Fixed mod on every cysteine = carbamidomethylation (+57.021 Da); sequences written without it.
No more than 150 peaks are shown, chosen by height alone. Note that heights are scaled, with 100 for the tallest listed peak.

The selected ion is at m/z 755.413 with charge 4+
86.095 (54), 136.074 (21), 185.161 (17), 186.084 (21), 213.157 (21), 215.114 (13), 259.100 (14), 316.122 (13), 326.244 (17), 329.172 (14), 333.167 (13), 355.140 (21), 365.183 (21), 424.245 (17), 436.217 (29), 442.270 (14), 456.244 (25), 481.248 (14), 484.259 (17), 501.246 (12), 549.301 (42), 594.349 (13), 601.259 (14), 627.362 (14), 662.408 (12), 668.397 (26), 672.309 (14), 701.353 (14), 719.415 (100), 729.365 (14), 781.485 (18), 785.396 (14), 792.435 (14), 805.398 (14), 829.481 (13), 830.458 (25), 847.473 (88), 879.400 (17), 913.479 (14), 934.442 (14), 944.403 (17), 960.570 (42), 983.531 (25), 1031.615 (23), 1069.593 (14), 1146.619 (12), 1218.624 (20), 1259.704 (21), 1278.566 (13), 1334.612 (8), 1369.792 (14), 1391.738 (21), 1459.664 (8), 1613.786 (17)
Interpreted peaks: y7 = 719.415 | y8 = 847.473 | imm(L/I) = 86.095 | y5 = 549.301 | y9 = 960.570 | y4 = 436.217 | b6 = 668.397 | y8-NH3 = 830.458 | LLDN internal = 456.244 | b9 = 983.531 | imm(Y) = 136.074 | b2 = 213.157 | y3 = 365.183 | b11 = 1259.704 | b7 = 781.485 | a2 = 185.161 | b3 = 326.244 | y8++ = 424.245 | b12-H2O = 1369.792 | b10 = 1146.619
Candidate: VLLLDNLSDYIKPGMSVEAIQGIIASMK
Confidence: probable, 90%
Molecular formula: C135H228N32O41S2; Protein: Pole-localizer protein TmaR (tmaR, P0A8M8); Protein positions: 42-69; Precursor neutral mass: 3017.623 Da

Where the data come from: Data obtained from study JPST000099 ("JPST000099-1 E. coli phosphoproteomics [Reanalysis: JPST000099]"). Sampled organism(s): Escherichia coli. Recorded for this sample: extract: phosphopeptide enrichment. The peptides result from digestion with trypsin. Note that the instrument was TripleTOF 5600.